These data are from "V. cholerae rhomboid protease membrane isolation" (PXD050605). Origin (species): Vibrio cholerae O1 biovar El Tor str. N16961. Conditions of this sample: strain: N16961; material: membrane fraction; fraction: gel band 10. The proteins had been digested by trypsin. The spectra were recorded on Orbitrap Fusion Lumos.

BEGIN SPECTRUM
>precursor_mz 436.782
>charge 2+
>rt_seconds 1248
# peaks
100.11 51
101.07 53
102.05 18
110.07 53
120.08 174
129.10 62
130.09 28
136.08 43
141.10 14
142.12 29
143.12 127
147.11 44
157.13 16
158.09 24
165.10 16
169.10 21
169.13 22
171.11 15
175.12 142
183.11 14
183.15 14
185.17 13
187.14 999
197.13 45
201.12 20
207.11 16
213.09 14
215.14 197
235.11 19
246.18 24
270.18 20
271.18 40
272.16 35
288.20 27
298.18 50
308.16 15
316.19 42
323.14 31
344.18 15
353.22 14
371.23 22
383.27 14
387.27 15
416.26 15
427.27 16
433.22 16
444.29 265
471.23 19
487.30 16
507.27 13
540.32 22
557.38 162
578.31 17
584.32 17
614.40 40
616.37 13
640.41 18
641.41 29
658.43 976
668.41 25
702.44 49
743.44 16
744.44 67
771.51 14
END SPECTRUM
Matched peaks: {"175.12": "y1", "288.20": "y2", "387.27": "y3", "444.29": "y4", "557.38": "y5", "658.43": "y6", "771.51": "y7", "215.14": "b2", "316.19": "b3", "158.09": "y1-NH3", "271.18": "y2-NH3", "427.27": "y4-NH3", "640.41": "y6-H2O", "197.13": "b2-H2O", "298.18": "b3-H2O", "187.14": "a2", "143.12": "internal LG-CO", "171.11": "internal LG", "270.18": "internal LGV", "272.16": "internal TLG", "371.23": "internal TLGV", "383.27": "internal LGVL"}
Putative IDs:
1) TITLGVLR | secure
Modified residues: none
Chemical formula: C39H73N11O11
Theoretical neutral mass: 871.5491 Da
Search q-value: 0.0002
From protein: peptidase Do (VC_0566, Q9KUF5)
Organism: Vibrio cholerae
Residues the ladder does not order: none